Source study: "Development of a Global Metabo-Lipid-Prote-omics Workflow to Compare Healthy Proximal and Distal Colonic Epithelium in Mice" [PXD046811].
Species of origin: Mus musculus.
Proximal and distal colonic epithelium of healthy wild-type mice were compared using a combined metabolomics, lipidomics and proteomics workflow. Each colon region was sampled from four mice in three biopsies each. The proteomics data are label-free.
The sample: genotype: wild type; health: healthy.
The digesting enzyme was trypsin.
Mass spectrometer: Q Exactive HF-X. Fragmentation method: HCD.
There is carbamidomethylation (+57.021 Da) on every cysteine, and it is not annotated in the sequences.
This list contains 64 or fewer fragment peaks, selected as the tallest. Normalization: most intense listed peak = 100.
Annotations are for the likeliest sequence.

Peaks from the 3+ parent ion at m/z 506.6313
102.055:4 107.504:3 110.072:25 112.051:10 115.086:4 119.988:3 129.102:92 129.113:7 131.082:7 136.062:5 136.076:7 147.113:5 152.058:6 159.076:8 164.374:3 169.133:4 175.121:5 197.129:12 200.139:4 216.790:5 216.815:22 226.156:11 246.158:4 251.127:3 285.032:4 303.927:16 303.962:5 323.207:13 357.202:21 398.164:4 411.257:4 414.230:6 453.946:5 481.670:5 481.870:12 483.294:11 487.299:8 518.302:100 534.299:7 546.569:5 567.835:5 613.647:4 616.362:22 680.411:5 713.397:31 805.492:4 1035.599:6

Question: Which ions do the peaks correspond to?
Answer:
ion	m/z
y_1	175.12
y_4	487.30
y_6	713.40
y_6^2	357.20
y_9	1035.60
y_9^2	518.30
y_10^2	567.84
y_11^2	616.36
y_12^2	680.41
y_12^3	453.95
b_2	159.08
b_5	483.29
b_8	805.49
a_2	131.08
PV-CO internal	169.13
PV internal	197.13
AK internal	200.14
KP internal	226.16
PPK internal	323.21
immonium E	102.06
immonium R	129.11

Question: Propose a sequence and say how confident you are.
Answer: SAKPVPPKPESKPR (prob. 99%)